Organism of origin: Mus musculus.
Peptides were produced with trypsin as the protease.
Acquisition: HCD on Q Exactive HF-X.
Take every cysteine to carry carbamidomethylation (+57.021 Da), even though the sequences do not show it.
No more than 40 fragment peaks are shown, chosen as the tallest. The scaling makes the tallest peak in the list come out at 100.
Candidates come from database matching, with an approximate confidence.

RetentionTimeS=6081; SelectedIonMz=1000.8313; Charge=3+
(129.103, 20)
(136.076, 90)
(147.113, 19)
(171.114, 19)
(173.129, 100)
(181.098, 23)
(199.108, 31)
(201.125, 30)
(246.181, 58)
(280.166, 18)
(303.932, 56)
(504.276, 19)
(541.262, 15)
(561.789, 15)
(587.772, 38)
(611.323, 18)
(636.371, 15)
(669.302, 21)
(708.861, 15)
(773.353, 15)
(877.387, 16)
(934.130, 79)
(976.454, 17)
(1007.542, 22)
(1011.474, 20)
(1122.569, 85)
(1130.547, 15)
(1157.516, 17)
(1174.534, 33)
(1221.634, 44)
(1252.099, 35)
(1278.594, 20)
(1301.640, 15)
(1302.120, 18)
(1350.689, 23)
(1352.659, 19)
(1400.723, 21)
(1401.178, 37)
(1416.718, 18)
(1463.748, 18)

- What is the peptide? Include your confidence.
  SIPTVNENLENYYLEVN[Deamidated]ELEKFDVK
Chance of being right: 0.99
Competing matches: n/a

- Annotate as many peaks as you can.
  129.103 is y1-18; 136.076 is imm(Y); 147.113 is y1; 171.114 is internal PT-28; 173.129 is a2; 181.098 is internal PT-18; 199.108 is internal PT; 201.125 is b2; 246.181 is y2; 280.166 is b3-18; 504.276 is y8^2+; 541.262 is internal PTVNE; 561.789 is y9^2+; 611.323 is y10^2+; 636.371 is y5; 934.130 is y23^3+; 1007.542 is y8; 1122.569 is y9; 1130.547 is y18^2+; 1221.634 is y10; 1252.099 is y20^2+; 1301.640 is y21^2+; 1350.689 is y11; 1463.748 is y12